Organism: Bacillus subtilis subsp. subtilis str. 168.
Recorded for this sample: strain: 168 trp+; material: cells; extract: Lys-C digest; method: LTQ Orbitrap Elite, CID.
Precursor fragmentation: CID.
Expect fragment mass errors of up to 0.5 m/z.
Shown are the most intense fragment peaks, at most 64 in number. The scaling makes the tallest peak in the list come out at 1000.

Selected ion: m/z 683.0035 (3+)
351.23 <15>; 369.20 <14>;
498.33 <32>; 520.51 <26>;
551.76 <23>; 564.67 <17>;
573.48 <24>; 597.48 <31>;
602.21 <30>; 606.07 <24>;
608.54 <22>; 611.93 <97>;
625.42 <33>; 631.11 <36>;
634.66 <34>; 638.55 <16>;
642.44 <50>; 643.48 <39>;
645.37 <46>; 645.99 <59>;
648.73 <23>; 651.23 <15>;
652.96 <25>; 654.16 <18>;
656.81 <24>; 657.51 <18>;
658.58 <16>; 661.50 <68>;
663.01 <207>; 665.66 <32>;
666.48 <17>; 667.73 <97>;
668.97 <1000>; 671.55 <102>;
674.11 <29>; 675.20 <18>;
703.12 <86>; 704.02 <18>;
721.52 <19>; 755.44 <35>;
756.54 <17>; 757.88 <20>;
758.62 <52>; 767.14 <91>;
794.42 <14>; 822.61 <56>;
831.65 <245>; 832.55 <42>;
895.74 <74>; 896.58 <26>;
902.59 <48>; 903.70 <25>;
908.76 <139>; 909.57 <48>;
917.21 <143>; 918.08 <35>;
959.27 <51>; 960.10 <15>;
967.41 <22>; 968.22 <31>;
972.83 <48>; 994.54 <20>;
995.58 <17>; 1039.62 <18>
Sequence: LTK[Carbamyl]EQAMYHFLSGYTSK (toss-up); or [Carbamyl]-LTKEQAMYHFLSGYTSK (long shot)
Protein: Phosphoenolpyruvate carboxykinase (ATP) (pckA, P54418) | Residues: 359-375 | Protein's organism: Bacillus subtilis | Precursor neutral mass: 2045.989 Da
Peak annotations, assuming the first:
642.44  y6+
755.44  y7+
902.59  y8+
520.51  y9++
667.73  y11++
703.12  y12++
767.14  y13++
831.65  y14++
917.21  y15++
611.93  y15+++
573.48  b9++
756.54  y7+ M+1
903.70  y8+ M+1